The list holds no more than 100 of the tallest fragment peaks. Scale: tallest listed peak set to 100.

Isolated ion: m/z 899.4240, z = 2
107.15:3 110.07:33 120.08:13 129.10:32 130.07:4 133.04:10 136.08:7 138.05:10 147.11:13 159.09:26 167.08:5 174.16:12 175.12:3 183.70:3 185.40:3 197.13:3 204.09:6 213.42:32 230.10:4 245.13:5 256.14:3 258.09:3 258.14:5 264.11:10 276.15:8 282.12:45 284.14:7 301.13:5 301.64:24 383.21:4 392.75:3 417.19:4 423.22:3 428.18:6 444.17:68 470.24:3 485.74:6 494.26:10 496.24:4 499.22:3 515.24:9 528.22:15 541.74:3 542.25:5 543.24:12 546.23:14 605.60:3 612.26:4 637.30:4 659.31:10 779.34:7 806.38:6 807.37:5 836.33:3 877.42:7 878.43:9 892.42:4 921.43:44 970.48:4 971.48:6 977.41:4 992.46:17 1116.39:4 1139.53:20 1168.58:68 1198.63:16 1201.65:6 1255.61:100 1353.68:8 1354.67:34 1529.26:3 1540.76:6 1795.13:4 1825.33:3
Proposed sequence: SGHYTLFAPTNDAFEK (confidence 99%)
Modifications: none
Monoisotopic mass: 1796.8370 Da
Precursor error: -2.0 ppm
Measured neutral mass: 1796.833 Da
Order taken from the database: S1-H3, Y4-T5, P9-D12
Assignments: 282.12 (b3); 921.43 (y8); 110.07 (imm H); 129.10 (y1-H2O); 1139.53 (y10); 992.46 (y9); 528.22 (b5-H2O); 546.23 (b5); 120.08 (imm F); 147.11 (y1); 659.31 (b6); 494.26 (y4); 264.11 (b3-H2O); 276.15 (y2); 877.42 (b8); 136.08 (imm Y); 806.38 (b7); 428.18 (int PTND); 258.14 (y2-H2O); 499.22 (int PTNDA); 423.22 (y3)

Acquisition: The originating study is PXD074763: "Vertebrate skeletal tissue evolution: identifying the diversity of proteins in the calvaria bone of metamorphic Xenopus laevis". Sample from Xenopus laevis. Sample details: material: calvaria bone (frontoparietal); time: stage NF60 (metamorphic tadpole). Digestion protease: trypsin. For these measurements the instrument was Q Exactive HF-X. Fragment peaks have been charge-reduced to 1+ wherever their charge could be determined.